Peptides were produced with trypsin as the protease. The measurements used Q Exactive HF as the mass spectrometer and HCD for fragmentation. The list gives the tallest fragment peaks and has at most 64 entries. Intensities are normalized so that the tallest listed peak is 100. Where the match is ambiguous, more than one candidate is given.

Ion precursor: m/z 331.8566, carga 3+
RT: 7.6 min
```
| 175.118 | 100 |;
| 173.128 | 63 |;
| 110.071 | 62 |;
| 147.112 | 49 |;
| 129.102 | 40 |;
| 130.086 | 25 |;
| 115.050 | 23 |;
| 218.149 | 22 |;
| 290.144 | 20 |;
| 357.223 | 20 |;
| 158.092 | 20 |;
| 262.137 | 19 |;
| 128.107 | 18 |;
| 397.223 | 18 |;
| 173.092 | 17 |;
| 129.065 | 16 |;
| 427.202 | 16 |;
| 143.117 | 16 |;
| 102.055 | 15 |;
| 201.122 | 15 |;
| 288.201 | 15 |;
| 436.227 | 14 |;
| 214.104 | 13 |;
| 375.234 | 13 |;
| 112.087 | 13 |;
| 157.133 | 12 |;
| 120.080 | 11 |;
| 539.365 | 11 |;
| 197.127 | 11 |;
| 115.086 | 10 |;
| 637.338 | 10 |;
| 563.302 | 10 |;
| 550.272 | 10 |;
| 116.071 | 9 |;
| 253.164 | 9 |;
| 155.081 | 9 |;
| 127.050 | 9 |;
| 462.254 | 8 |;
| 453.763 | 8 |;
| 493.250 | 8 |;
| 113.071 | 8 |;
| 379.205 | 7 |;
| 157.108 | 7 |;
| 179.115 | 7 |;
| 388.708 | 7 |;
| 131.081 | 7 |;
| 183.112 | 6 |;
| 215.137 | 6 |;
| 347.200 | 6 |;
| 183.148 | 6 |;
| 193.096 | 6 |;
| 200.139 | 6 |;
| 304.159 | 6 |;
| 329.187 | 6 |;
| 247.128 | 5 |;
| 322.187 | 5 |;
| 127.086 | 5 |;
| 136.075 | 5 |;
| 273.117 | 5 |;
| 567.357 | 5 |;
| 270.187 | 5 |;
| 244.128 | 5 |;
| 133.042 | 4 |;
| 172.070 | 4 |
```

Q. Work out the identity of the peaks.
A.
m/z 175.118: y1
m/z 290.144: y2
m/z 427.202: y3
m/z 214.104: y3²⁺
m/z 637.338: y5
m/z 397.223: y6²⁺
m/z 453.763: y7²⁺
m/z 201.122: b2
m/z 357.223: b3
m/z 179.115: b3²⁺
m/z 567.357: b5
m/z 157.108: y1-H2O
m/z 158.092: y1-NH3
m/z 273.117: y2-NH3
m/z 388.708: y6-NH3²⁺
m/z 183.112: b2-H2O
m/z 173.128: a2
m/z 539.365: a5
m/z 110.071: imm(H)
m/z 112.087: imm(R-NH3)

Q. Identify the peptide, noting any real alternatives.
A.
1. SIRPLHDR: 99%

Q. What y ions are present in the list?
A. y1, y2, y3, y5, y6 and y7.

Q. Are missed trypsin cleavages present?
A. No missed sites.

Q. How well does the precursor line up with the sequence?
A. Error -3.6 ppm vs. calculated m/z 331.8578.

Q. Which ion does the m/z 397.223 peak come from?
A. mz=397.223; ion=y6²⁺; description=the last 6 residues (RPLHDR), charge 2+